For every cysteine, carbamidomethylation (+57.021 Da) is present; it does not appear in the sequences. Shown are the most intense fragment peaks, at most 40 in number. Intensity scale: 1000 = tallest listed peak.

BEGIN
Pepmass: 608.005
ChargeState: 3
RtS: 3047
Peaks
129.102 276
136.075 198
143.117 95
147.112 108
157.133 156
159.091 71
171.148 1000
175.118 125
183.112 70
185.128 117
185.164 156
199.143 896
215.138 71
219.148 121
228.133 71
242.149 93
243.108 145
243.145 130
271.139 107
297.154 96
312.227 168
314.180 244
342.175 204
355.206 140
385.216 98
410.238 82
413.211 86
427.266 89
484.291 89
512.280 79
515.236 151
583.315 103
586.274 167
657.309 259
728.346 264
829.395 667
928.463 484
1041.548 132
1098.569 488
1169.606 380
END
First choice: VVIAGGGVAGLVTAAACHAK
ID confidence: secure, 99%
Mods: only the fixed ones
Theoretical neutral mass: 1820.9931 Da
Matched intensity: 74%
Bonds covered: 13 of 19
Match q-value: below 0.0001
Protein match: FAD-binding domain-containing protein (PTTT1_LOCUS11460, A0A8J9S2H2)
Protein's organism: Phaeodactylum tricornutum
Neutral mass: 1820.993 Da
Peak identities: y1-18 (129.102), y1 (147.112), int. IA-28 (157.133), a2 (171.148), int. IA (185.128), b2 (199.143), int. GVA (228.133), int. IAG (242.149), int. AGGG (243.108), int. GGGV (271.139), b3 (312.227), y3 (355.206), y4 (515.236), y5 (586.274), y6 (657.309), y7 (728.346), y8 (829.395), y9 (928.463), y10 (1041.548), y11 (1098.569), y12 (1169.606)

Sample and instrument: In terms of species, the sample is from Phaeodactylum tricornutum. Recorded for this sample: material: cells. The digestion used trypsin. Acquisition instrument: Q Exactive Plus.